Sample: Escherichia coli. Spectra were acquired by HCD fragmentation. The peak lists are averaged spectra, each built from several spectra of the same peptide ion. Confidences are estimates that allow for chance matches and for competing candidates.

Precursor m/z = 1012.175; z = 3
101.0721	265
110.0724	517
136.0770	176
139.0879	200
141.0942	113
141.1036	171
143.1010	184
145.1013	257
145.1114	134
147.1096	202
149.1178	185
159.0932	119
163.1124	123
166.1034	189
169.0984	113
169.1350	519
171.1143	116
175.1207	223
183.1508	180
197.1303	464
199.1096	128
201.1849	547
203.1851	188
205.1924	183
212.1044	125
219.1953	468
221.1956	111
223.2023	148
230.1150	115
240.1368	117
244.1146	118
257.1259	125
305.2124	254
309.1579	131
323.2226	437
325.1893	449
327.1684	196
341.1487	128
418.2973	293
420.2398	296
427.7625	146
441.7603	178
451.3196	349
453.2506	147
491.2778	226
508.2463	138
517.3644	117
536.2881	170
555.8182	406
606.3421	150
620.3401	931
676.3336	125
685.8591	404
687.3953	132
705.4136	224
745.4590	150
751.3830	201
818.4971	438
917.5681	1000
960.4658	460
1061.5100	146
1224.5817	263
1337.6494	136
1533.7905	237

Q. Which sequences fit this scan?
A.
1) [+304.2054]-LVNNHLDEMMPVIYTPTVGAAC[+57.0215]ER, 99%

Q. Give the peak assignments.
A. b8++ at 620.3401, imm(H) at 110.0724, y9 at 960.4658, b7++ at 555.8182, b9++ at 685.8591, b1 at 418.2973, y11 at 1224.5817, tag ion at 305.2124, y14 at 1533.7905, y1 at 175.1207, b10++ at 751.3830, b5++ at 441.7603, imm(Y) at 136.0770, b4 at 745.4590, y10 at 1061.5100, y12 at 1337.6494, b2 at 517.3644

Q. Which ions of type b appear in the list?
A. b1, b2, b4, b5, b7, b8, b9 and b10.

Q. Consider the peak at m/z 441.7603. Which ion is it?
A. The ion observed at m/z 441.7603 is b5++. It represents the first 5 residues (LVNNH), charge 2+.